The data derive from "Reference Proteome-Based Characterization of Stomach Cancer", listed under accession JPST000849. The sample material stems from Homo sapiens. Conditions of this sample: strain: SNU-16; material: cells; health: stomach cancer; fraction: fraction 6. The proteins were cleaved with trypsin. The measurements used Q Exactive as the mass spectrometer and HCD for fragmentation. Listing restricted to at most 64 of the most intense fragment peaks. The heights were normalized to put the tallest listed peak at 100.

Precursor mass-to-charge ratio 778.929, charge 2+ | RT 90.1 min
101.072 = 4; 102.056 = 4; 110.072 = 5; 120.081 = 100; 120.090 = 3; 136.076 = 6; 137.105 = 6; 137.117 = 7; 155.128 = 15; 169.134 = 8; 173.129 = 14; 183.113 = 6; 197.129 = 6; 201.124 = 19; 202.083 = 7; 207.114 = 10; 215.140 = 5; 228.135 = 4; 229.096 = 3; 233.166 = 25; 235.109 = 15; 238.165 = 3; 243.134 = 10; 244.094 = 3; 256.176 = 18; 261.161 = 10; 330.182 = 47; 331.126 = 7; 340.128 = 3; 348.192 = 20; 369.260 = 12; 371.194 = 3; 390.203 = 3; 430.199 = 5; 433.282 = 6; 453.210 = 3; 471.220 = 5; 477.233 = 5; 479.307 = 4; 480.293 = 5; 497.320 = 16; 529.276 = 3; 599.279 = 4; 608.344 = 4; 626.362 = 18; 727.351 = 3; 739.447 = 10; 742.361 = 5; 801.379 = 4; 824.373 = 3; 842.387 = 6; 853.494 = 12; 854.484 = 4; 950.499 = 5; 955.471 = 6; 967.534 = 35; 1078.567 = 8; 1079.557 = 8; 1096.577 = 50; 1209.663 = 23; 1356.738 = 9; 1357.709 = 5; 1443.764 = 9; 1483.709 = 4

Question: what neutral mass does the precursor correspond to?
Evaluating 2 × (m/z − 1.00728) gives 1555.843 Da.

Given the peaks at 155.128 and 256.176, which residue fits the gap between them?
Peak-to-peak difference 101.048; matches threonine (T), residue mass 101.048.

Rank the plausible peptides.
ISFLENNLEQLTK(+8)
ID confidence: high

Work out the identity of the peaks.
y1 +K(+8) 155.128
y2 +T 256.176
y3 +L 369.260
y4 +Q 497.320
y5 +E 626.362
y6 +L 739.447
y7 +N 853.494
y8 +N 967.534
y9 +E 1096.577
y10 +L 1209.663
y11 +F 1356.738
y12 +S 1443.764
b2 +IS 201.124
b3 +F 348.192
y1-H2O 137.117
y2-H2O 238.165
y4-H2O 479.307
y4-NH3 480.293
y8-NH3 950.499
y9-H2O 1078.567
y9-NH3 1079.557
b2-H2O 183.113
b3-H2O 330.182
b7-NH3 801.379
a2 173.129
int(LT-H2O) 197.129
int(SF-CO) 207.114
int(LT) 215.140
int(NL) 228.135
int(NN) 229.096
int(FL-CO) 233.166
int(SF) 235.109
int(LE) 243.134
int(EN) 244.094
int(FL) 261.161
int(LEQ) 371.194
int(FLE) 390.203
int(LENN) 471.220
int(SFLE) 477.233
imm(Q) 101.072
imm(E) 102.056
imm(F) 120.081